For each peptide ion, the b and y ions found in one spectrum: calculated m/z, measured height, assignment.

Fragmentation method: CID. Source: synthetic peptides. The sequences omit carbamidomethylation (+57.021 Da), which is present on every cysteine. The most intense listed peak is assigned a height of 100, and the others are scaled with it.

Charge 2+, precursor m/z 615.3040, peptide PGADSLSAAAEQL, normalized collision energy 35
770.3679 (100) b9
460.2402 (59) y4
699.3308 (58) b8
531.2773 (48) y5
841.4050 (48) b10
541.2617 (32) b6
689.3464 (27) y7
970.4476 (27) b11
389.2031 (18) y3
602.3144 (15) y6
260.1605 (14) y2
628.2937 (13) b7
1098.5062 (10) b12
341.1456 (6) b4
428.1776 (4) b5
802.4305 (4) y8
889.4625 (3) y9
1004.4895 (2) y10
226.1186 (1) b3

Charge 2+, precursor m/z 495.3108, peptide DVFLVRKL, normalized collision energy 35
388.2631 (100) y6++
775.5189 (47) y6
515.3664 (46) y4
628.4504 (45) y5
437.7973 (32) y7++
362.1711 (21) b3
416.2980 (16) y3
215.1026 (13) b2
475.2551 (9) b4
730.4246 (7) b6
260.1969 (3) y2
314.7289 (3) y5++
858.5196 (3) b7
429.7634 (2) b7++
574.3235 (2) b5
365.7159 (1) b6++

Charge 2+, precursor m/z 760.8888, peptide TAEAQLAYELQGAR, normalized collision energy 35
836.4261 (100) y7
907.4632 (100) y8
673.3628 (53) y6
1020.5472 (44) y9
303.1775 (38) y3
1218.6001 (38) b11
431.2361 (36) y4
544.3202 (36) y5
614.3144 (36) b6
685.3515 (36) b7
1219.6429 (36) y11
1090.5415 (27) b10
674.8464 (25) y12++
848.4149 (25) b8
977.4575 (22) b9
1148.6058 (18) y10
1346.6587 (16) b13
501.2303 (11) b5
373.1718 (7) b4
1275.6216 (5) b12
1348.6855 (5) y12
302.1347 (4) b3
610.3251 (3) y11++
246.1561 (2) y2
574.8066 (2) y10++

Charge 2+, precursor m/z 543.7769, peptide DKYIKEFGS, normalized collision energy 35
843.4247 (100) y7
680.3614 (60) y6
491.2556 (56) b8++
486.2635 (47) y8++
567.2773 (35) y5
439.1823 (25) y4
520.2766 (24) b4
407.1925 (22) b3
462.7449 (16) b7++
244.1292 (15) b2
389.2107 (12) b6++
648.3715 (7) b5
924.4825 (6) b7
310.1397 (5) y3
340.6843 (5) y6++
777.4141 (5) b6
260.6419 (4) b4++
981.5040 (4) b8
284.1423 (2) y5++
324.6894 (2) b5++
422.2160 (2) y7++

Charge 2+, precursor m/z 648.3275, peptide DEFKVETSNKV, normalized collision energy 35
589.7880 (100) b10++
526.2928 (54) y9++
590.8140 (23) y10++
374.6792 (18) b6++
776.4149 (15) y7
1050.4739 (15) b9
548.3038 (13) y5
619.3086 (13) b5
904.5098 (13) y8
1051.5782 (13) y9
245.0768 (8) b2
339.1768 (8) y6++
677.3464 (8) y6
748.3512 (8) b6
246.1812 (5) y2
392.1452 (5) b3
520.2402 (5) b4
447.2562 (3) y4
849.3989 (3) b7

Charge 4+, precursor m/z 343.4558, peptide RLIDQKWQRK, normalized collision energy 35
291.8400 (100) y6+++
498.3035 (90) b4
494.7698 (72) y7++
270.1924 (36) b2
437.2563 (23) y6++
383.2765 (13) b3
408.9035 (13) b9+++
330.1823 (10) y7+++
309.1795 (8) y4++
373.2270 (8) y5++

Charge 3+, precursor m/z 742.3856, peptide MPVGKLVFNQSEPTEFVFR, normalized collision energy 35
895.4672 (100) y7
665.8448 (44) b12++
448.2372 (31) y7++
1047.5546 (31) y18++
999.0282 (18) y17++
725.4379 (17) b7
949.4940 (16) y16++
1111.5419 (16) y9
1024.5098 (14) y8
568.3242 (11) y4
1330.6824 (11) b12
714.3712 (10) b13++
601.3235 (9) b11++
557.8075 (8) b10++
872.5063 (8) b8
1026.0189 (8) b18++
677.3253 (7) y11++
798.4145 (7) y6
697.3668 (6) y5
902.9506 (6) b16++
328.1689 (5) b3
322.1874 (4) y2
421.2558 (4) y3
620.3038 (4) y10++
829.4163 (4) b15++
513.2853 (3) b5
952.4847 (3) b17++
986.5492 (3) b9
1114.6078 (3) b10
1201.6398 (3) b11
626.3694 (2) b6
800.3937 (2) y13++
764.8951 (1) b14++
1239.6005 (1) y10

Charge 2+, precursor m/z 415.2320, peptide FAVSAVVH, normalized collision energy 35
611.3511 (100) y6
512.2827 (63) y5
219.1128 (62) b2
318.1812 (22) b3
425.2507 (12) y4
306.1792 (8) y6++
682.3882 (7) y7
354.2136 (6) y3
405.2133 (5) b4
156.0768 (3) y1
255.1452 (3) y2
476.2504 (3) b5
575.3188 (1) b6